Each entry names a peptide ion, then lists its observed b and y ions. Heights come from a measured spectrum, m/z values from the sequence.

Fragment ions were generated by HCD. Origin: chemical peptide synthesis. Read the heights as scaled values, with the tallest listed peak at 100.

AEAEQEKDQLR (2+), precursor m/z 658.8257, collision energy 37
1. 1116.56: 34 "y9"
2. 1045.53: 28 "y8"
3. 916.48: 44 "y7"
4. 901.39: 3 "b8"
5. 788.43: 55 "y6"
6. 659.38: 49 "y5"
7. 623.31: 7 "y10++"
8. 558.79: 29 "y9++"
9. 531.29: 34 "y4"
10. 529.23: 3 "b5"
11. 523.27: 9 "y8++"
12. 458.75: 6 "y7++"
13. 416.26: 51 "y3"
14. 401.17: 8 "b4"
15. 330.20: 2 "y5++"
16. 288.20: 11 "y2"
17. 272.12: 33 "b3"
18. 201.09: 100 "b2"
19. 175.12: 26 "y1"

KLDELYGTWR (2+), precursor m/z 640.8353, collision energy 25
1. 1152.57: 64 "y9"
2. 1106.55: 4 "b9"
3. 1039.48: 100 "y8"
4. 924.46: 34 "y7"
5. 920.47: 3 "b8"
6. 819.42: 2 "b7"
7. 795.41: 30 "y6"
8. 762.40: 11 "b6"
9. 682.33: 51 "y5"
10. 599.34: 15 "b5"
11. 576.79: 1 "y9++"
12. 519.27: 31 "y4"
13. 486.26: 8 "b4"
14. 462.25: 4 "y3"
15. 361.20: 5 "y2"
16. 357.21: 19 "b3"
17. 242.19: 14 "b2"
18. 175.12: 12 "y1"

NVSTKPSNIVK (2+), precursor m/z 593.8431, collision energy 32
1. 973.57: 75 "y9"
2. 941.51: 28 "b9"
3. 886.54: 31 "y8"
4. 828.42: 39 "b8"
5. 785.49: 29 "y7"
6. 657.39: 100 "y6"
7. 536.82: 17 "y10++"
8. 487.29: 37 "y9++"
9. 402.20: 4 "b4"
10. 301.15: 14 "b3"
11. 246.18: 40 "y2"
12. 214.12: 59 "b2"
13. 147.11: 58 "y1"

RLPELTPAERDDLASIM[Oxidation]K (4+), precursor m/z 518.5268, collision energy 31
1. 793.41: 1 "y7"
2. 788.41: 1 "y14++"
3. 753.90: 1 "b13++"
4. 731.86: 7 "y13++"
5. 710.42: 20 "b6"
6. 697.36: 4 "b12++"
7. 681.34: 100 "y12++"
8. 678.39: 4 "y6"
9. 632.81: 18 "y11++"
10. 609.37: 83 "b5"
11. 597.30: 6 "y10++"
12. 565.30: 7 "y5"
13. 532.77: 1 "y9++"
14. 496.29: 74 "b4"
15. 494.26: 8 "y4"
16. 488.25: 2 "y13+++"
17. 454.56: 43 "y12+++"
18. 407.23: 3 "y3"
19. 367.25: 1 "b3"
20. 355.71: 20 "b6++"
21. 305.19: 3 "b5++"
22. 294.15: 14 "y2"
23. 283.15: 1 "y5++"
24. 270.19: 10 "b2"
25. 248.65: 2 "b4++"
26. 247.64: 1 "y4++"
27. 184.13: 1 "b3++"
28. 147.11: 7 "y1"

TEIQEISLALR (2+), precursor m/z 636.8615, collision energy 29
1. 1042.63: 25 "y9"
2. 929.54: 59 "y8"
3. 801.48: 61 "y7"
4. 714.37: 4 "b6"
5. 672.44: 37 "y6"
6. 601.28: 12 "b5"
7. 559.36: 44 "y5"
8. 521.82: 18 "y9++"
9. 472.32: 11 "y4"
10. 472.24: 8 "b4"
11. 465.27: 7 "y8++"
12. 359.24: 14 "y3"
13. 344.18: 18 "b3"
14. 288.20: 6 "y2"
15. 231.10: 100 "b2"
16. 175.12: 14 "y1"

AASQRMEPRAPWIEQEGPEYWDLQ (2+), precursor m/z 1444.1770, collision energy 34
1. 1623.81: 3 "b14"
2. 1371.14: 7 "b23++"
3. 1314.60: 100 "b22++"
4. 1265.59: 6 "y20++"
5. 1257.09: 4 "b21++"
6. 1164.05: 2 "b20++"
7. 1098.55: 3 "b10"
8. 1082.52: 17 "b19++"
9. 1027.51: 3 "b9"
10. 1007.45: 2 "y8"
11. 969.47: 7 "b17++"
12. 940.96: 17 "b16++"
13. 876.44: 4 "b15++"
14. 812.41: 9 "b14++"
15. 774.36: 36 "b7"
16. 747.89: 2 "b13++"
17. 561.27: 2 "y4"
18. 514.27: 5 "b5"
19. 260.16: 3 "y2"
20. 147.08: 3 "y1"

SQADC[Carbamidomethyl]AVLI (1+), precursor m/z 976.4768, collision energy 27
1. 845.38: 36 "b8"
2. 732.30: 100 "b7"
3. 633.23: 75 "b6"
4. 562.19: 18 "b5"
5. 402.16: 33 "b4"
6. 287.14: 16 "b3"
7. 216.10: 22 "b2"

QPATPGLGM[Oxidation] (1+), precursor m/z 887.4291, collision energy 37
1. 591.28: 7 "y6"
2. 490.23: 100 "y5"
3. 398.20: 2 "b4"
4. 393.18: 10 "y4"
5. 336.16: 25 "y3"
6. 297.16: 11 "b3"
7. 226.12: 7 "b2"
8. 223.07: 42 "y2"
9. 166.05: 18 "y1"

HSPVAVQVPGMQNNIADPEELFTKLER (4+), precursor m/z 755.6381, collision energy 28
1. 1447.74: 7 "y12"
2. 1376.71: 6 "y11"
3. 1261.68: 32 "y10"
4. 1103.57: 7 "b11"
5. 1101.55: 23 "y19++"
6. 1035.58: 8 "y8"
7. 958.99: 18 "y16++"
8. 932.48: 6 "y25+++"
9. 906.54: 9 "y7"
10. 894.96: 21 "y15++"
11. 837.94: 31 "y14++"
12. 793.46: 18 "y6"
13. 786.90: 9 "b15++"
14. 780.92: 30 "y13++"
15. 734.70: 72 "y19+++"
16. 730.36: 8 "b14++"
17. 724.38: 91 "y12++"
18. 688.86: 22 "y11++"
19. 683.34: 5 "y17+++"
20. 673.34: 7 "b13++"
21. 646.39: 12 "y5"
22. 639.66: 4 "y16+++"
23. 631.34: 100 "y10++"
24. 552.29: 3 "b11++"
25. 545.34: 6 "y4"
26. 518.30: 7 "y8++"
27. 453.77: 5 "y7++"
28. 417.25: 8 "y3"
29. 397.23: 6 "y6++"
30. 304.16: 4 "y2"
31. 175.12: 10 "y1"

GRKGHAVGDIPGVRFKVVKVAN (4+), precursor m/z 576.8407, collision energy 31
1. 991.54: 5 "b10"
2. 937.55: 5 "b18++"
3. 888.01: 5 "b17++"
4. 885.03: 6 "y17++"
5. 878.46: 19 "b9"
6. 849.51: 10 "y16++"
7. 838.48: 5 "b16++"
8. 799.97: 30 "y15++"
9. 771.46: 7 "y14++"
10. 763.43: 4 "b8"
11. 713.95: 17 "y13++"
12. 701.09: 6 "b20+++"
13. 668.07: 10 "b19+++"
14. 657.41: 47 "y12++"
15. 625.37: 7 "b18+++"
16. 608.88: 3 "y11++"
17. 607.34: 11 "b6"
18. 573.31: 6 "b12++"
19. 559.32: 4 "b16+++"
20. 536.31: 29 "b5"
21. 530.33: 4 "y5"
22. 496.28: 37 "b10++"
23. 467.60: 2 "b14+++"
24. 439.73: 69 "b9++"
25. 438.61: 7 "y12+++"
26. 431.26: 7 "y4"
27. 399.25: 3 "b4"
28. 382.22: 13 "b8++"
29. 353.71: 88 "b7++"
30. 342.22: 3 "b3"
31. 304.17: 100 "b6++"
32. 303.17: 4 "y3"
33. 268.66: 39 "b5++"
34. 214.13: 2 "b2"
35. 204.10: 22 "y2"
36. 133.06: 61 "y1"

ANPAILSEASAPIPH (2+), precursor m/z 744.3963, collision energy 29
1. 1302.71: 11 "y13"
2. 1205.65: 7 "y12"
3. 1134.62: 26 "y11"
4. 1025.53: 1 "b11"
5. 1021.53: 65 "y10"
6. 954.49: 2 "b10"
7. 908.45: 56 "y9"
8. 867.46: 4 "b9"
9. 821.42: 18 "y8"
10. 796.42: 3 "b8"
11. 692.37: 22 "y7"
12. 667.38: 3 "b7"
13. 651.86: 48 "y13++"
14. 621.34: 16 "y6"
15. 603.33: 1 "y12++"
16. 580.35: 11 "b6"
17. 567.81: 1 "y11++"
18. 534.30: 18 "y5"
19. 467.26: 32 "b5"
20. 463.27: 40 "y4"
21. 366.21: 2 "y3"
22. 354.18: 56 "b4"
23. 283.14: 18 "b3"
24. 253.13: 100 "y2"
25. 186.09: 19 "b2"
26. 156.08: 9 "y1"

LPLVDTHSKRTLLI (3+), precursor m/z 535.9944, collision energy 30
1. 1183.68: 2 "y10"
2. 1068.65: 3 "y9"
3. 967.60: 2 "y8"
4. 830.55: 8 "y7"
5. 746.95: 100 "y13++"
6. 743.51: 3 "y6"
7. 737.94: 10 "b13++"
8. 698.42: 92 "y12++"
9. 681.40: 20 "b12++"
10. 641.88: 64 "y11++"
11. 624.86: 7 "b11++"
12. 615.42: 2 "y5"
13. 592.34: 17 "y10++"
14. 538.32: 4 "b5"
15. 534.83: 32 "y9++"
16. 484.31: 3 "y8++"
17. 415.78: 2 "y7++"
18. 324.23: 3 "b3"
19. 245.19: 2 "y2"
20. 211.14: 26 "b2"
21. 132.10: 8 "y1"

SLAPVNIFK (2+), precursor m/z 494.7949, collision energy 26
1. 788.47: 76 "y7"
2. 717.43: 100 "y6"
3. 620.38: 10 "y5"
4. 521.31: 7 "y4"
5. 407.27: 2 "y3"
6. 394.74: 34 "y7++"
7. 359.22: 49 "y6++"
8. 294.18: 4 "y2"
9. 272.16: 26 "b3"
10. 201.12: 85 "b2"
11. 147.11: 18 "y1"